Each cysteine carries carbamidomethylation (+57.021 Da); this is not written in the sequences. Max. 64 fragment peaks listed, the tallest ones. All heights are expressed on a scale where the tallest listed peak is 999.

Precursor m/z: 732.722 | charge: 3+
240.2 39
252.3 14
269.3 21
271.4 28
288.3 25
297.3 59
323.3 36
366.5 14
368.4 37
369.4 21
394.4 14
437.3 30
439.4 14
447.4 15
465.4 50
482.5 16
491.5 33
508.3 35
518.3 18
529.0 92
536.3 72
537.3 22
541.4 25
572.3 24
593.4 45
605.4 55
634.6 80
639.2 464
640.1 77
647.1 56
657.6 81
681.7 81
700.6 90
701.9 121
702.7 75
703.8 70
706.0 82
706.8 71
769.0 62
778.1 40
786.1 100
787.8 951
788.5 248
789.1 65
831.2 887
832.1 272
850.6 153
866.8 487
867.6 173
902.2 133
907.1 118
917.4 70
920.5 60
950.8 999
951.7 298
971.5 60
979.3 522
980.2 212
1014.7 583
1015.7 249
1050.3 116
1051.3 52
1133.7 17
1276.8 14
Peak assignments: 541.4 -> y4, 271.4 -> y4(2+), 1276.8 -> y12, 639.2 -> y12(2+), 787.8 -> y15(2+), 831.2 -> y16(2+), 866.8 -> y17(2+), 902.2 -> y18(2+), 950.8 -> y19(2+), 979.3 -> y20(2+), 1014.7 -> y21(2+), 1050.3 -> y22(2+), 700.6 -> y22(3+), 240.2 -> b3, 297.3 -> b4, 465.4 -> b6, 536.3 -> b7, 920.5 -> b11, 657.6 -> b15(2+), 605.4 -> b8-H2O, 508.3 -> a7, 537.3 -> b7 isotope
Sequence: PAAGPAASPAEPQAPAAAEPLRR
Estimated confidence: 0.99
Alternatives: none
Molecular formula: C95H154N30O30; Monoisotopic mass: 2195.1447 Da; Share of listed intensity explained: 63%; Cleavages seen: 11 of 22; Species: Gallus gallus

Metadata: Sample origin: Gallus gallus. Proteolytic enzyme: trypsin. What were the spectra measured on? LTQ Orbitrap Velos. Expect fragment mass errors of up to 0.5 m/z.